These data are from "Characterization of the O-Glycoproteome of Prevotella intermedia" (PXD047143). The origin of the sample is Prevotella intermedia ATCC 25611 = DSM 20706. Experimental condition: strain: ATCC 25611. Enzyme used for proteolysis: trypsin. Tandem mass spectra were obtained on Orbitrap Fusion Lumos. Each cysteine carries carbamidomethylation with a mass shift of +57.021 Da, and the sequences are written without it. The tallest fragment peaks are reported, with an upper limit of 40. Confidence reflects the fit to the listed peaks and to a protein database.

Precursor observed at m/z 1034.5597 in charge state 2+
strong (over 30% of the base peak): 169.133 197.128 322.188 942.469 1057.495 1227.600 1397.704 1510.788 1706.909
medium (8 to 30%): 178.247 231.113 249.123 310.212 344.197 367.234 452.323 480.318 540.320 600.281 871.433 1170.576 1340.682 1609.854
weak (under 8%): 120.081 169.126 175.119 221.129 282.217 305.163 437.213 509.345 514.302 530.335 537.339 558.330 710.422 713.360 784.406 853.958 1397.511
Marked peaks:
ion	m/z
y1 +R	175.119
y2 +F	322.188
y3 +D	437.213
y4 +Y	600.281
y5 +L	713.360
y6 +A	784.406
y7 +S	871.433
y8 +A	942.469
y9 +D	1057.495
y10 +I	1170.576
y11 +G	1227.600
y12 +L	1340.682
y13 +G	1397.704
y14 +I	1510.788
y15 +V	1609.854
y16 +P	1706.909
y16^2	853.958
b2 +FT	249.123
b5 +LPV	558.330
y2-NH3	305.163
b2-H2O	231.113
b3-H2O	344.197
b5-H2O	540.320
b7-H2O	710.422
a2	221.129
a5	530.335
int PV-CO	169.133
int PV	197.128
int LPV	310.212
int PVIG	367.234
int PVIGL	480.318
int PVIGLG	537.339
immonium F	120.081
Top hit: FTLPVIGLGIDASALYDFR
P(correct): 0.99
Mods: none; Calculated monoisotopic mass: 2067.1041 Da; Precursor error: +0.4 ppm; Backbone bonds with an ion: 17 of 18; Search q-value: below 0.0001; Observed mass: 2067.105 Da; Residues the ladder does not order: F1-T2